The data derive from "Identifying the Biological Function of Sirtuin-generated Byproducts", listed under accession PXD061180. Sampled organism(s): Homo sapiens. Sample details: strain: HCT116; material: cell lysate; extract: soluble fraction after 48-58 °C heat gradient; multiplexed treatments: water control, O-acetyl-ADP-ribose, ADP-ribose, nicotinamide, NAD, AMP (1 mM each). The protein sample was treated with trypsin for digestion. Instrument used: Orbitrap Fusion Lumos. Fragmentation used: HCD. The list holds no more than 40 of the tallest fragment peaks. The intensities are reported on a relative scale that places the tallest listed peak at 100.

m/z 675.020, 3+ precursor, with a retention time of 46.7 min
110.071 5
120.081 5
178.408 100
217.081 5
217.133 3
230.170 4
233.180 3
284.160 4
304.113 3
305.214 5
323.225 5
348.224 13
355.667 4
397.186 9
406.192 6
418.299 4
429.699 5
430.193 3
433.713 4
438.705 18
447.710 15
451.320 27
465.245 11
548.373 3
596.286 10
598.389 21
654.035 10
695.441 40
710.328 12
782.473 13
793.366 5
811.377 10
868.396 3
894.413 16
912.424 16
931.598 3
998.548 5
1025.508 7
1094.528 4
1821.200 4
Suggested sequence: [+304.2071]-C[+57.0215]MNTTLSESPFK[+304.2071] - 0.99
Chemical formula: C75[13C]14H145N17[15N]4O27S2
Intensity explained: 51%
Bond coverage: 10 of 11
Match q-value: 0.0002
Protein's organism: Homo sapiens
Measured neutral mass: 2022.038 Da
Termini: one end was not made by the enzyme
Order not shown by the fragments: S7-E8
Peak labels: 695.441 (y3), 451.320 (y1), 598.389 (y2), 894.413 (b5-H2O), 912.424 (b5), 782.473 (y4), 348.224 (y3^2+), 710.328 (b3), 465.245 (b1), 811.377 (b4), 596.286 (b2), 1025.508 (b6), 217.081 (internal-SE), 998.548 (y6), 120.081 (F immonium), 305.214 (intact tag), 793.366 (b4-H2O), 1094.528 (b7-H2O), 304.113 (internal-SES)